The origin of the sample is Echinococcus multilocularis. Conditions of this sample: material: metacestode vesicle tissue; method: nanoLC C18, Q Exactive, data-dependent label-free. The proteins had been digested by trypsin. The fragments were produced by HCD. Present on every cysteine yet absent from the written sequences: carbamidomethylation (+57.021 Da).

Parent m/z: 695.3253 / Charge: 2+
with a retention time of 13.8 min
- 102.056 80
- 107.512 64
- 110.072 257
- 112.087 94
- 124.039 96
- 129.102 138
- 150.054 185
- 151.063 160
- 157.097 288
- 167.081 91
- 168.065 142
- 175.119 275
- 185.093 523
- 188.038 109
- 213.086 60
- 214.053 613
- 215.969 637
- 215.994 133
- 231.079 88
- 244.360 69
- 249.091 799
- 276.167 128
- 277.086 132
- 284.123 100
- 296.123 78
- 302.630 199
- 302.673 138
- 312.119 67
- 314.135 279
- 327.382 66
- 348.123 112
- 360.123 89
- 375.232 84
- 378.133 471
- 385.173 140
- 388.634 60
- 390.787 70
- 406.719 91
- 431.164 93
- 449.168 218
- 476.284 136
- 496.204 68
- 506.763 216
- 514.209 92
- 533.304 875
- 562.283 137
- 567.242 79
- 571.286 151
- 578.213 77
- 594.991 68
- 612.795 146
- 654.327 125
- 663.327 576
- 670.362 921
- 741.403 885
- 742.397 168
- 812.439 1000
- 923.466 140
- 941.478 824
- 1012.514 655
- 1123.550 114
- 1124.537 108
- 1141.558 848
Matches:
1. TM[+15.9949]EAEAAHGTVTR (99%)
Mods: oxidation on M2
Explained intensity: 73%
Backbone bonds with an ion: 11 of 12
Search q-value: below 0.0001
From protein: Isocitrate dehydrogenase [NADP] (EmuJ_001068500, A0A068YDW6)
Protein positions: 312-324
Order taken from the database: T1-M2
Interpreted peaks: E immonium 102.06; H immonium 110.07; R-NH3 immonium 112.09; y1 175.12; b2-CH4SO 185.09; b2-H2O 231.08; b2 249.09; y2 276.17; int(M[+15.9949]E) 277.09; b3-CH4SO 314.14; int(M[+15.9949]EA) 348.12; b3-H2O 360.12; y3 375.23; b3 378.13; b4-CH4SO 385.17; y8++ 406.72; b4-H2O 431.16; b4 449.17; y4 476.28; y10++ 506.76; y5 533.30; y11-H2O++ 562.28; y11++ 571.29; b5 578.21; precursor-CH4SO++ 663.33; y6 670.36; y7 741.40; y8 812.44; y9-H2O 923.47; y9 941.48; y10 1012.51; y11-H2O 1123.55; y11-NH3 1124.54; y11 1141.56